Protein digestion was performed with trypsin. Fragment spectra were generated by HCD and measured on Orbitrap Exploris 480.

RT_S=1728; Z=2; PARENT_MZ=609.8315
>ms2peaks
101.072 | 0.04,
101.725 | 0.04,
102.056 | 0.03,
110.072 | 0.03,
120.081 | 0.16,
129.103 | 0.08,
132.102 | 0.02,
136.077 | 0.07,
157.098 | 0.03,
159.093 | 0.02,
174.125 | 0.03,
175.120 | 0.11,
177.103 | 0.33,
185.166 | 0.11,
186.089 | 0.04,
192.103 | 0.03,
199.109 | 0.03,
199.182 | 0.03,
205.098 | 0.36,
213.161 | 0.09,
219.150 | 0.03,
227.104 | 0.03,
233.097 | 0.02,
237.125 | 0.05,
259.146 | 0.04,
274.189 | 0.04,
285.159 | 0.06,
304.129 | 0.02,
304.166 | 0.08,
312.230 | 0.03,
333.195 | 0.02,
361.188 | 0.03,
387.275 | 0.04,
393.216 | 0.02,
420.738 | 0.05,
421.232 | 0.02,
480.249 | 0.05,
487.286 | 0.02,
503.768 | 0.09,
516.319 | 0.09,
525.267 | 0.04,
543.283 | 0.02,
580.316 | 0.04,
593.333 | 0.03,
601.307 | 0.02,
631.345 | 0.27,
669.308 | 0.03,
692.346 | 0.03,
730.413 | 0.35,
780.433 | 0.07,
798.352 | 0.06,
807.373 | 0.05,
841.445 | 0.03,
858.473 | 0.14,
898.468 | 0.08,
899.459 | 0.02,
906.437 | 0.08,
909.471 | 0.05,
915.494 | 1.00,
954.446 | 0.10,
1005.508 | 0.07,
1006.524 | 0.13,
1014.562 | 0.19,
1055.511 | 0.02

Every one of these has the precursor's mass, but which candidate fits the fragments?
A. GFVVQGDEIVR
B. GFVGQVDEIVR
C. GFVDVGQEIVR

Candidate B.

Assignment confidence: 99%
Fragment ions:
  915.494 y8
  205.098 b2
  730.413 y6
  177.103 a2
  631.345 y5
  1014.562 y9
  120.081 imm. F
  858.473 y7
  175.120 y1
  185.166 internal IV-CO
  516.319 y4
  213.161 internal IV
  304.166 b3
  129.103 internal VG-CO
  898.468 y8-NH3
  285.159 internal VGQ
  420.738 y7-H2O²⁺
  274.189 y2
  387.275 y3
  186.089 internal GQ
  101.072 imm. Q
  841.445 y7-NH3
  157.098 internal VG
  361.188 b4
  102.056 imm. E
  333.195 a4